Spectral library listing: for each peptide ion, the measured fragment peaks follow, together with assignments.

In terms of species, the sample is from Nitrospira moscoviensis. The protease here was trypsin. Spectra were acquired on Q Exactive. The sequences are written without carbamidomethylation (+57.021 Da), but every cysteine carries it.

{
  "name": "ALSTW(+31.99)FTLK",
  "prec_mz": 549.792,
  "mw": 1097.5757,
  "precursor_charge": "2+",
  "peak_mz": [84.045,84.081,86.097,87.055,91.058,102.055,104.053,110.071,116.070,120.080,129.102,130.086,136.075,143.081,147.112,149.044,157.133,161.092,167.055,171.076,173.128,175.118,183.148,185.128,189.086,191.081,201.123,204.133,211.143,221.083,225.042,227.021,228.133,233.163,237.132,239.094,244.091,260.195,294.155,295.101,299.060,306.156,313.112,355.067,361.243,369.121,389.143,407.151,449.178,459.266,467.190,508.249,508.311,526.231,572.347,685.428,726.372,735.368,782.484,785.375,827.419,896.444,913.467,914.460],
  "ab": [7,10,100,6,5,11,2,9,2,13,13,6,6,2,11,5,91,2,19,3,2,9,7,23,2,2,3,2,3,11,26,2,3,2,6,66,2,5,4,10,21,3,5,2,5,7,3,4,2,5,3,5,4,2,7,4,4,2,9,3,3,2,7,19],
  "ann": ["","Imm-K-17","Imm-L/I","","","","","","","Imm-F","y1-18","y1-17","","","y1","","a2","int(ST-28)","","int(ST-18)","int(LS-28)","","","b2","int(ST)","","int(LS)","","","","","","","","","","","y2","","","","","","","y3","","int(STW(+31.99)-18)","int(STW(+31.99))","int(TW(+31.99)F-18)","","int(TW(+31.99)F)","","y4","","","","y5","","","","y6","y7-18","","y7"]
}
Posterior probability: 90%